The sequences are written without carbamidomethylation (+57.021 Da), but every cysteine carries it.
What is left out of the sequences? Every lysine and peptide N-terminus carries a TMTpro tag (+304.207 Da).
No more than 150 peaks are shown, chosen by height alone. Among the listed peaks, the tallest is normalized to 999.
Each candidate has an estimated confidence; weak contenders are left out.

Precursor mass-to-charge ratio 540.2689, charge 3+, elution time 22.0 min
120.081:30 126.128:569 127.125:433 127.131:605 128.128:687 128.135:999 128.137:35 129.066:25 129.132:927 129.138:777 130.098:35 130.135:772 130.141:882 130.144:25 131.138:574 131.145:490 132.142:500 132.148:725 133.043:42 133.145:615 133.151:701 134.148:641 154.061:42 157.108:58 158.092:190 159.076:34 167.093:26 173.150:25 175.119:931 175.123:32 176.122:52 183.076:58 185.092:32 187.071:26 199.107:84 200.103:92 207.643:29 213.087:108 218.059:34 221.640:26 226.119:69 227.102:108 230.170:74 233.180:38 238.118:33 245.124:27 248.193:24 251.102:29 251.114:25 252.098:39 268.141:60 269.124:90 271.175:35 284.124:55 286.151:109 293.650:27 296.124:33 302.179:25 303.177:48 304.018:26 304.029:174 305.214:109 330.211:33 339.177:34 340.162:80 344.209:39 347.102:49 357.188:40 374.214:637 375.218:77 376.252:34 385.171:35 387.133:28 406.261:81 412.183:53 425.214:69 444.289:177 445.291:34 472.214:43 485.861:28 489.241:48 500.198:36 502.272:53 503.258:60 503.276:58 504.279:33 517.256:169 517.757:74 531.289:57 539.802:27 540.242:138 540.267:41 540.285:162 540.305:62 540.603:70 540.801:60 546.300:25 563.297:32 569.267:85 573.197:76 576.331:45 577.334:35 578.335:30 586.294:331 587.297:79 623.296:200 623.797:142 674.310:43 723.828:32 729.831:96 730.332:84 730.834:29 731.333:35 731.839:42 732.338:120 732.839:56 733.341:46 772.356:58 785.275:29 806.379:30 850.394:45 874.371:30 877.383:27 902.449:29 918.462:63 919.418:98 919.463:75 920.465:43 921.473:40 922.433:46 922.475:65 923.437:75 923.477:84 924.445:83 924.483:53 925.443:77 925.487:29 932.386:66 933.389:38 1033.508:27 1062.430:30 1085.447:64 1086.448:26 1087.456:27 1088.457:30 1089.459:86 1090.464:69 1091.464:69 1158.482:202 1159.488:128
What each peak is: reporter 128.135 | y_1 175.119 | reporter 129.132 | reporter 130.141 | reporter 129.138 | reporter 130.135 | reporter 132.148 | reporter 133.151 | reporter 128.128 | reporter 134.148 | y_3 374.214 | reporter 133.145 | reporter 127.131 | reporter 131.138 | reporter 126.128 | reporter 132.142 | reporter 131.145 | reporter 127.125 | y_5 586.294 | y_10 1158.482 | b_8++ 623.296 | y_1-NH3 158.092 | b_6++ 517.256 | b_8++ isotope 623.797 | y_10 isotope 1159.488 | whole tag 305.214 | y_2-NH3 286.151 | PE internal 227.102 | PD internal 213.087 | AQ internal 200.103 | y_5-NH3 569.267 | PE-CO internal 199.107 | y_5 isotope 587.297 | y_3 isotope 375.218 | PECGE internal 573.197 | b_6++ isotope 517.757 | p+++ isotope 540.603 | y_8 932.386 | y_7 772.356 | y_1-H2O 157.108 | GEP internal 284.124 | PDAQ internal 412.183 | y_1 isotope 176.122 | ECG internal 347.102 | y_4 489.241 | y_2 303.177 | y_4-NH3 472.214 | C(cam) immonium 133.043 | p+++ 540.267 | y_3-NH3 357.188 | b_3++ 344.209 | y_8 isotope 933.389 | reporter 128.137 | b_2-NH3++ 271.175 | CG internal 218.059 | GE-CO internal 159.076 | PD-CO internal 185.092 | PEC internal 387.133 | y_4++ 245.124 | b_6 1033.508 | y_5++ 293.650 | GE internal 187.071 | reporter 130.144
Match: RPECGEPDAQR
Confidence: very strong, 99%
Theoretical neutral mass: 1617.7854 Da
Explained intensity: 78%
Bonds covered: 8 of 10
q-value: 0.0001

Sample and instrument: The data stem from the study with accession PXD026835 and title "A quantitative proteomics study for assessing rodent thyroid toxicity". Species: Rattus norvegicus. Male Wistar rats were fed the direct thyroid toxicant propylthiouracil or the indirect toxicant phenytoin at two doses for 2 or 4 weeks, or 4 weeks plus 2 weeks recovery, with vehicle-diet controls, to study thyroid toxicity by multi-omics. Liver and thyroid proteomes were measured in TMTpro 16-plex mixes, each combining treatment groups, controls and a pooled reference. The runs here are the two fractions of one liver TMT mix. Conditions of this sample: strain: Wistar (RjHan:WI), male; material: liver; fraction: 2. Protein cleavage by trypsin. Acquired on Q Exactive HF with HCD.